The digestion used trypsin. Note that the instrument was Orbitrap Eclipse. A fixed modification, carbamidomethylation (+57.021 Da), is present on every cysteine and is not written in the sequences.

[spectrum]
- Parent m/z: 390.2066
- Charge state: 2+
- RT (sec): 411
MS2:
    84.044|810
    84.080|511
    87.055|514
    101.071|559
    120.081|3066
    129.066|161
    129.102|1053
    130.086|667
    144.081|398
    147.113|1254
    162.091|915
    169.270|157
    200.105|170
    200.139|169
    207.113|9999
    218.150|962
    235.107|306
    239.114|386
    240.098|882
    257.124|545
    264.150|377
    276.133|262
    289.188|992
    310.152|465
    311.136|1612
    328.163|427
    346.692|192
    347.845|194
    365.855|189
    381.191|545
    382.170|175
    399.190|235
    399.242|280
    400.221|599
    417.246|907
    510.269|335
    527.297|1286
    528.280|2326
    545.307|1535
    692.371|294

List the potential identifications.
SFQQAAK
ID confidence: 99%

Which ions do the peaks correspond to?
147.113,y1
218.150,y2
289.188,y3
417.246,y4
545.307,y5
692.371,y6
346.692,y6²⁺
235.107,b2
129.102,y1-H2O
130.086,y1-NH3
200.139,y2-H2O
400.221,y4-NH3
528.280,y5-NH3
207.113,a2
200.105,QA internal
257.124,QQ internal
276.133,FQ internal
328.163,QQA internal
84.044,Q-NH3 immonium
84.080,K-NH3 immonium
101.071,Q immonium
120.081,F immonium

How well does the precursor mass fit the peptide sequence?
With a calculated m/z of 390.2060, the error comes to +1.7 ppm.